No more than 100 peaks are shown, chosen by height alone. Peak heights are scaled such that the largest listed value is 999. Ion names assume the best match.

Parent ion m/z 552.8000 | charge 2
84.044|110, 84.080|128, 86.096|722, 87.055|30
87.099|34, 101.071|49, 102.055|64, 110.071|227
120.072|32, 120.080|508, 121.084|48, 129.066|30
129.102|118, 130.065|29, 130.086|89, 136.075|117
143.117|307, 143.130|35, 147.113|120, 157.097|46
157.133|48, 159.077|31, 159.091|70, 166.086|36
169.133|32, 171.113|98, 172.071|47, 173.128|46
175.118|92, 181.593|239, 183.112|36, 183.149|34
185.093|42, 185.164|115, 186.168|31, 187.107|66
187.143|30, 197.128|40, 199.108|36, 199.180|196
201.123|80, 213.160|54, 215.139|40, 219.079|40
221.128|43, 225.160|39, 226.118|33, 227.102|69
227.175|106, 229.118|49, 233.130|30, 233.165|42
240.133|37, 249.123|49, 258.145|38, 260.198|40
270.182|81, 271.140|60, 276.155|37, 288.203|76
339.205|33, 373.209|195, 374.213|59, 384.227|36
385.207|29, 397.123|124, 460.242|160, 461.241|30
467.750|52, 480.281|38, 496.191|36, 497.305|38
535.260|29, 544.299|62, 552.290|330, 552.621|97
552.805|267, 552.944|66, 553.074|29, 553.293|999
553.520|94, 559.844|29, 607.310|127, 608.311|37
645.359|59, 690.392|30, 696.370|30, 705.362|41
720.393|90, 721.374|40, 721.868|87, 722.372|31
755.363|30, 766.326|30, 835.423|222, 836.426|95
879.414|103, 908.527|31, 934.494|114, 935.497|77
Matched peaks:
147.113  y1
276.155  y2
373.209  y3
460.242  y4
607.310  y5
720.393  y6
835.423  y7
934.494  y8
467.750  y8^2
171.113  b2
270.182  b3
385.207  b4
645.359  b6
129.102  y1-18
130.086  y1-17
258.145  y2-18
480.281  b5-18
143.117  a2
552.805  prec^2
157.097  SP-28 internal
185.093  SP internal
185.164  LV-28 internal
199.108  PE-28 internal
201.123  DL-28 internal
213.160  LV internal
227.102  PE internal
229.118  DL internal
84.044  immonium E-18
84.080  immonium K-17
86.096  immonium L/I
102.055  immonium E
120.080  immonium F
87.099  immonium L/I isotope
121.084  immonium F isotope
186.168  LV-28 internal isotope
374.213  y3 isotope
461.241  y4 isotope
608.311  y5 isotope
836.426  y7 isotope
935.497  y8 isotope
Possible identities:
1. GLVDLFSPEK (99%)
Formula: C51H81N11O16; Mass error: -0.7 ppm; Intensity explained: 50%; Protein match: Antithrombin-III (SERPINC1, P01008); Location: 371-380; Species: Homo sapiens; Observed mass: 1103.585 Da

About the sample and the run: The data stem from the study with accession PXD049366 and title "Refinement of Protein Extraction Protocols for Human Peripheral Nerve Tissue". This sample is of Homo sapiens origin. Recorded for this sample: material: sural nerve tissue, fresh frozen; extract: RIPA buffer then 8 M urea, Bullet Blender; dose: 10000 µg tissue. The protease used was trypsin. Spectra from Orbitrap Eclipse, fragmentation method HCD.